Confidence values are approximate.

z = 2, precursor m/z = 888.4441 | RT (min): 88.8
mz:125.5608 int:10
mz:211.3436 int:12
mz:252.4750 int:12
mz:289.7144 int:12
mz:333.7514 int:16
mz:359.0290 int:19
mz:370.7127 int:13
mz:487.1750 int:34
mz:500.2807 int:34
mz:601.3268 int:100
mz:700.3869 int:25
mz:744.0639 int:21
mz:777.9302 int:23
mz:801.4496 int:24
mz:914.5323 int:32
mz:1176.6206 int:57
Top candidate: (ac)-SNQDIDFLTVTPEVR (99%)
Modified residues: acetylation on the N-terminus
Chemical formula: C77H122N20O28
Share of listed intensity explained: 69%
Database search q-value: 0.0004
Taxon: Paramecium tetraurelia
Neutral mass: 1774.874 Da
Residues whose order the peaks leave open: S1-D4, D6-F7, P12-R15
Explained peaks: b4 = 487.18, y4 = 500.28, y5 = 601.33, y6 = 700.39, y7 = 801.45, y8 = 914.53, y10 = 1176.62

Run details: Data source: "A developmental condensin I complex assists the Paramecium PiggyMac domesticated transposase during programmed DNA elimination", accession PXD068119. The sample was sourced from Paramecium tetraurelia. Proteins were digested with trypsin. The peptides were measured on timsTOF Pro 2.